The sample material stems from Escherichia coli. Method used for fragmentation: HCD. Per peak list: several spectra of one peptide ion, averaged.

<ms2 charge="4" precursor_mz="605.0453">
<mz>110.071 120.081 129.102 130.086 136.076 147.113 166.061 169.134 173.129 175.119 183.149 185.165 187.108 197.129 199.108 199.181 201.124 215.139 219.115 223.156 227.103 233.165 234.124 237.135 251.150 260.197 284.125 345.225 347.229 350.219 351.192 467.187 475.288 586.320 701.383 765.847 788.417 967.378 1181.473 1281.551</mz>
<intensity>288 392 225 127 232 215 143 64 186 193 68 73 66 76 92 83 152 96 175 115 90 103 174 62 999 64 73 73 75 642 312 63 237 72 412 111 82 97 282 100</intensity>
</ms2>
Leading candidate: LHVPFYC[+57.0215]FHDVDVSPEGASLK (90%)
PTMs: carbamidomethylation on C7
Theoretical neutral mass: 2416.1522 Da
Explained intensity: 74%
Backbone bonds with an ion: 9 of 20
From protein: Xylose isomerase (xylA, P00944)
Protein positions: 93-113
Fragment assignments: b2 (251.15); b3 (350.22); y7 (701.38); immonium F (120.08); y7²⁺ (351.19); immonium H (110.07); y5 (475.29); immonium Y (136.08); y1-H2O (129.10); y1 (147.11); y4-NH3²⁺ (201.12); y1-NH3 (130.09); a2 (223.16); b12²⁺ (765.85); int. PE-CO (199.11); int. PE (227.10); y8 (788.42); int. VP (197.13); y3 (347.23); int. PEG (284.13); y6-H2O (586.32); int. VS (187.11); y2 (260.20); int. VP-CO (169.13); int. HDVD (467.19); int. HV (237.14)